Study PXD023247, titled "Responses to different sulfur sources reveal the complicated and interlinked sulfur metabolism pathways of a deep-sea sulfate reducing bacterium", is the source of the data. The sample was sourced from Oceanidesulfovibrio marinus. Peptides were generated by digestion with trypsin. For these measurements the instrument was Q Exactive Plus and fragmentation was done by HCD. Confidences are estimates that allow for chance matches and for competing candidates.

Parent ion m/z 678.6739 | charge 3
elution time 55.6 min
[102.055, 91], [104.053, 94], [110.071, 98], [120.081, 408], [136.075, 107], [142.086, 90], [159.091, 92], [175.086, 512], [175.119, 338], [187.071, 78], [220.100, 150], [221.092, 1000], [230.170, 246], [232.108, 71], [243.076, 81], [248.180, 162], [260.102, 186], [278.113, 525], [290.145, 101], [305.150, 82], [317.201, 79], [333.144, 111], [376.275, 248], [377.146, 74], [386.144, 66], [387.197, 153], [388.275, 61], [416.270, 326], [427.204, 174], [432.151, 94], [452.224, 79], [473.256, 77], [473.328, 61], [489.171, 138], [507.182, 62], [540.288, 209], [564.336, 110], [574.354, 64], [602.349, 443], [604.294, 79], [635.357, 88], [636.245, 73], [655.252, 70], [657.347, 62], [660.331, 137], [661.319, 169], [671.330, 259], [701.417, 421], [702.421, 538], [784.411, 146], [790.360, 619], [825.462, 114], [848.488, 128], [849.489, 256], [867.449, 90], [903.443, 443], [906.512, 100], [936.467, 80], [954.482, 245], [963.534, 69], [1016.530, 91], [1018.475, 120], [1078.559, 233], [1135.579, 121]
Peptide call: (tmt)-ENMGELLSM(ox)LMLHDR [very strong]
Modifications: a TMT 6/10/11-plex tag on the N-terminus and oxidation on M9 | Elemental formula: C82[13C]4H145N22[15N]O27S3 | Calculated mass: 2032.9947 Da | Mass error: +2.5 ppm | Intensity explained: 32% | Bonds covered: 12 of 14 | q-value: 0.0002 | Measured neutral mass: 2033.000 Da | Order not shown by the fragments: E1-N2, S8-M9
Assigned peaks:
[102.055, 91] <immonium E>, [104.053, 94] <immonium M>, [110.071, 98] <immonium H>, [120.081, 408] <?>, [136.075, 107] <?>, [142.086, 90] <?>, [159.091, 92] <?>, [175.086, 512] <?>, [175.119, 338] <y1>, [187.071, 78] <?>, [220.100, 150] <?>, [221.092, 1000] <?>, [230.170, 246] <tag ion>, [232.108, 71] <?>, [243.076, 81] <?>, [248.180, 162] <?>, [260.102, 186] <?>, [278.113, 525] <?>, [290.145, 101] <y2>, [305.150, 82] <?>, [317.201, 79] <?>, [333.144, 111] <?>, [376.275, 248] <?>, [377.146, 74] <?>, [386.144, 66] <?>, [387.197, 153] <?>, [388.275, 61] <?>, [416.270, 326] <?>, [427.204, 174] <y3>, [432.151, 94] <NMGE internal>, [452.224, 79] <?>, [473.256, 77] <b2>, [473.328, 61] <?>, [489.171, 138] <?>, [507.182, 62] <?>, [540.288, 209] <y4>, [564.336, 110] <?>, [574.354, 64] <?>, [602.349, 443] <?>, [604.294, 79] <b3>, [635.357, 88] <?>, [636.245, 73] <?>, [655.252, 70] <?>, [657.347, 62] <?>, [660.331, 137] <?>, [661.319, 169] <b4>, [671.330, 259] <y5>, [701.417, 421] <?>, [702.421, 538] <?>, [784.411, 146] <y6>, [790.360, 619] <b5>, [825.462, 114] <?>, [848.488, 128] <?>, [849.489, 256] <?>, [867.449, 90] <y7-CH4SO>, [903.443, 443] <b6>, [906.512, 100] <?>, [936.467, 80] <?>, [954.482, 245] <y8-CH4SO>, [963.534, 69] <?>, [1016.530, 91] <b7>, [1018.475, 120] <y8>, [1078.559, 233] <?>, [1135.579, 121] <?>